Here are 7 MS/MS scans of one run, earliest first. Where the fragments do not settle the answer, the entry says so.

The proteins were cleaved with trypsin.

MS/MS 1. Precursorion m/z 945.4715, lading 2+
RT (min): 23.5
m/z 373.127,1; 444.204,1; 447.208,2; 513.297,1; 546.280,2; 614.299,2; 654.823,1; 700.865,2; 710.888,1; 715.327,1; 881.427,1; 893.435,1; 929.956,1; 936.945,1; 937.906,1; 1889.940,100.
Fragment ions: 546.280 -> y(5); 715.327 -> b(7); 700.865 -> y(14)-H2O²⁺; 614.299 -> b(13)-H2O²⁺; 936.945 -> parent-NH3²⁺; 1889.940 -> parent
Candidates:
  AGEDVKDASVTATVVENGK (0.60)
Precursor neutral mass: 1888.928 Da

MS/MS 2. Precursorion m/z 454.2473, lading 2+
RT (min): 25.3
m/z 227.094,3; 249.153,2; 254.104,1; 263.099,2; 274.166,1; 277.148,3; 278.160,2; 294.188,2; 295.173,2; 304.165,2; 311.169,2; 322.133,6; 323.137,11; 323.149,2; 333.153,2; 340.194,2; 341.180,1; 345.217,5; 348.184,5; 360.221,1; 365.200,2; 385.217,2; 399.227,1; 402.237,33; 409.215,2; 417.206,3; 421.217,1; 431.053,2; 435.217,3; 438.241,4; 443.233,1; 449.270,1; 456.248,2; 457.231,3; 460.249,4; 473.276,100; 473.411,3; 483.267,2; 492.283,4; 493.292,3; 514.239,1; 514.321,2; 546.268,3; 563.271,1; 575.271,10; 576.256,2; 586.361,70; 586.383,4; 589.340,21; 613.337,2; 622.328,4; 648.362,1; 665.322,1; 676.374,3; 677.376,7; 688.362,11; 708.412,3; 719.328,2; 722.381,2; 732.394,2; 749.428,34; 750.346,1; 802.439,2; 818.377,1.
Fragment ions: 345.217 -> y(3); 402.237 -> y(4); 473.276 -> y(5); 586.361 -> y(6); 749.428 -> y(7); 322.133 -> b(3); 435.217 -> b(4); 563.271 -> b(6); 676.374 -> b(7); 385.217 -> y(4)-NH3; 456.248 -> y(5)-NH3; 732.394 -> y(7)-NH3; 417.206 -> b(4)-H2O; 648.362 -> a(7); 348.184 -> AYL internal
Candidates:
  SAYLAGLGR (0.95)
Precursor neutral mass: 906.480 Da; Order taken from the database: S1-A2, G8-R9

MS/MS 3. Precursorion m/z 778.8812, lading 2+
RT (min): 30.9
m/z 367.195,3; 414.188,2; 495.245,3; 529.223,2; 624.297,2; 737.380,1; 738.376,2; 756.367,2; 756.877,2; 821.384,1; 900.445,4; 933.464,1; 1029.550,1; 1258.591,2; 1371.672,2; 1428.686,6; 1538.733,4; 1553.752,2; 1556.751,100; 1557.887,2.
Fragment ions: 367.195 -> y(3); 933.464 -> b(8)
Candidates:
  IFATEEEIKEYGK (0.60)
Precursor neutral mass: 1555.748 Da

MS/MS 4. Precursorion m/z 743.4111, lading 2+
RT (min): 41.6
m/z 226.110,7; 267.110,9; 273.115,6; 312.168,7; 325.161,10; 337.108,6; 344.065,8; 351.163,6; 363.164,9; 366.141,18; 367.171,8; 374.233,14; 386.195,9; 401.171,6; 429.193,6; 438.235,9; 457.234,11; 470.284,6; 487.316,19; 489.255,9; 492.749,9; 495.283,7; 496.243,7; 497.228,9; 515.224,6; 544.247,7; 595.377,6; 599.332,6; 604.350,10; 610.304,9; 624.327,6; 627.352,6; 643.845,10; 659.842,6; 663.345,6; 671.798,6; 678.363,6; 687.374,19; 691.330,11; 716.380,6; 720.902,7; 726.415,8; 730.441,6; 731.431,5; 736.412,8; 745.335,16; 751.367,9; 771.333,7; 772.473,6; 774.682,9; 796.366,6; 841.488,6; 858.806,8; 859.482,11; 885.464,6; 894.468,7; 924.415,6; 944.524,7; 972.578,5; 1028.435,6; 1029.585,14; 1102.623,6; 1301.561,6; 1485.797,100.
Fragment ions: 374.233 -> y(3); 487.316 -> y(4); 730.441 -> y(7); 859.482 -> y(8); 972.578 -> y(9); 1029.585 -> y(10); 386.195 -> b(4); 457.234 -> b(5); 627.352 -> b(7); 470.284 -> y(4)-NH3; 841.488 -> y(8)-H2O; 599.332 -> y(12)-NH3²⁺; 678.363 -> y(14)-NH3²⁺; 496.243 -> b(6)-H2O; 497.228 -> b(6)-NH3; 610.304 -> b(7)-NH3; 796.366 -> b(9)-NH3
Candidates:
  ISANAGLEGSVIINK (0.90)
Precursor neutral mass: 1484.808 Da; Order taken from the database: I1-N4, G9-V11, I13-K15

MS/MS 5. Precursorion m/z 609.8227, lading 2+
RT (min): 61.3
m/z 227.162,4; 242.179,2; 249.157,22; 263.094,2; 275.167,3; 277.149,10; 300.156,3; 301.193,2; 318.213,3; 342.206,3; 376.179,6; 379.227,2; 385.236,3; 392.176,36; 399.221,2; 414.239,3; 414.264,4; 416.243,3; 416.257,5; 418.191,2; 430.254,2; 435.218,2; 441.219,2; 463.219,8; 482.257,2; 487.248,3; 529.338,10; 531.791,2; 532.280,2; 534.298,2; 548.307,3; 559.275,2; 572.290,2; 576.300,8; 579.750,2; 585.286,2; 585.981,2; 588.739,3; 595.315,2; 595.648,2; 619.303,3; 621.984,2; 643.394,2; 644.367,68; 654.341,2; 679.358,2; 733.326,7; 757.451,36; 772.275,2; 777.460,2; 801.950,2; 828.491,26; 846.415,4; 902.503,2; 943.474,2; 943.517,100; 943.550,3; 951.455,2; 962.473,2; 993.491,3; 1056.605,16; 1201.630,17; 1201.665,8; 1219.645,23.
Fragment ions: 301.193 -> y(3); 414.264 -> y(4); 414.239 -> y(7)²⁺; 277.149 -> b(2); 392.176 -> b(3); 249.157 -> a(2)
Candidates:
  LYDWNILGPK (0.80)
Precursor neutral mass: 1217.631 Da
Probably co-isolated: YLDALDLQLR (2+, m/z 610.33): 416.257 -> y(3); 529.338 -> y(4); 644.367 -> y(5); 757.451 -> y(6)

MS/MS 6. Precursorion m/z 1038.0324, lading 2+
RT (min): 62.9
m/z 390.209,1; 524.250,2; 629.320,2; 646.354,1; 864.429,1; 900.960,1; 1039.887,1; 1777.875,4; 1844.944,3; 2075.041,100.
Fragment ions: 390.209 -> y(3); 864.429 -> y(15)²⁺; 646.354 -> b(6); 629.320 -> b(6)-NH3
Candidates:
  LYANAILTNGKDYTFWGK (0.60)
Precursor neutral mass: 2074.050 Da

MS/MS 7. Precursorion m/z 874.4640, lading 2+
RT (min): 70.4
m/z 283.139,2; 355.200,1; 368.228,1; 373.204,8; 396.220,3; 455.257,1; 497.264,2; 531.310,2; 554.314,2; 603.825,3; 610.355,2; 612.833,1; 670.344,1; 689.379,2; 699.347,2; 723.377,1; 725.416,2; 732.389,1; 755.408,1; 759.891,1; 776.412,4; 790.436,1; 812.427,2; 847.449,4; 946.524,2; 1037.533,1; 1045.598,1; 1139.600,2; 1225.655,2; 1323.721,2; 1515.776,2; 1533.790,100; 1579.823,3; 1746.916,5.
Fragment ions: 373.204 -> y(3); 1037.533 -> y(9); 1533.790 -> y(14); 497.264 -> b(5); 610.355 -> b(6); 355.200 -> y(3)-H2O; 455.257 -> y(4)-NH3; 1515.776 -> y(14)-H2O; 283.139 -> PQG internal; 396.220 -> IPQG internal
Candidates:
  TIPQGITAMISYVPEK (0.90)
Precursor neutral mass: 1746.913 Da; Order taken from the database: T1-I2, P3-G5, A8-V13, P14-K16